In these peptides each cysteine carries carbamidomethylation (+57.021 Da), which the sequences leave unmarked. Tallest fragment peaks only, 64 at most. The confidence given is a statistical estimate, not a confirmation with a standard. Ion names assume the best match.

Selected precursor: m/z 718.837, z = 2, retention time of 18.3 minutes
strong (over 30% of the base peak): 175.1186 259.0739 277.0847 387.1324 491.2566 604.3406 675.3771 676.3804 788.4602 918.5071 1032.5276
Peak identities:
y1 175.1186
y4 491.2566
y5 604.3406
y6 675.3771
y7 788.4602
y9 1032.5276
b2 277.0847
b2-H2O 259.0739
b3-H2O 387.1324
Possible sequences:
1) EM(+15.99)QDELALTSQR | high, 99%
PTMs: oxidation on M2
Bonds covered: 7 of 11
Neutral mass: 1435.659 Da
Order not fixed by the main ion series: E1-M2, D4-E5, T9-Q11

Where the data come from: Sample conditions: material: biological traces on historical clothing; extract: SDS-PAGE single band, trypsin digest. Peptides were produced with trypsin as the protease. Instrument used: Orbitrap Astral.